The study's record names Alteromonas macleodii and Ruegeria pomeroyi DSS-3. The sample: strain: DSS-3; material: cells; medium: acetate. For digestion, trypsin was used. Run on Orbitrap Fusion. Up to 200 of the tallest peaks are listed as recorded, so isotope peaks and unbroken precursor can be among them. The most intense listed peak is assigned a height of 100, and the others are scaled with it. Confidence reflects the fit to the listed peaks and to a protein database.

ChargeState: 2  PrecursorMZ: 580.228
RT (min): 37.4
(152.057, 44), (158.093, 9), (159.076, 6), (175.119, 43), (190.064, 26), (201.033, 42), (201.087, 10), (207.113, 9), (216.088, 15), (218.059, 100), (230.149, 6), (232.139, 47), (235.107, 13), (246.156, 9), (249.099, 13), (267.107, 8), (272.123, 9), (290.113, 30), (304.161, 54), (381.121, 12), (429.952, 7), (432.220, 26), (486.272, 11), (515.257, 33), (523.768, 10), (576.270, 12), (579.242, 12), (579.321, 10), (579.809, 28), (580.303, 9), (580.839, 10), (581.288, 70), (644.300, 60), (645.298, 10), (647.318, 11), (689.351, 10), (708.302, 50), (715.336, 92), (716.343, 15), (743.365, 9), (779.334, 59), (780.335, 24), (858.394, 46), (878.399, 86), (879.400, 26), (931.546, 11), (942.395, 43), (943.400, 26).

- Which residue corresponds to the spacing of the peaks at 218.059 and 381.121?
  Gap: 163.062 | Match: tyrosine (Y) | Residue mass: 163.063

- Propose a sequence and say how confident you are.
  GC[Carbamidomethyl]YAEM[Oxidation]AEGR (99%)

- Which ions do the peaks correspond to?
  y1-17 (158.093), y1 (175.119), a2 (190.064), b2 (218.059), y2 (232.139), b3 (381.121), y4 (432.220), y5-64 (515.257), y6-64 (644.300), y6-64 isotope (645.298), y6 (708.302), y7-64 (715.336), y7-64 isotope (716.343), y7 (779.334), y7 isotope (780.335), y8-64 (878.399), y8-64 isotope (879.400), y8 (942.395), y8 isotope (943.400)

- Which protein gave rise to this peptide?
  Xanthine dehydrogenase family protein, large subunit (SPO3019, Q5LP33, Ruegeria pomeroyi), residues 201 to 210.

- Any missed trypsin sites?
  None present.

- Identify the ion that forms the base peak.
  The m/z 218.059 peak is b2, meaning the first 2 residues (GC), charge 1+.

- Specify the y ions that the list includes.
  y1, y2, y4, y6, y7 and y8.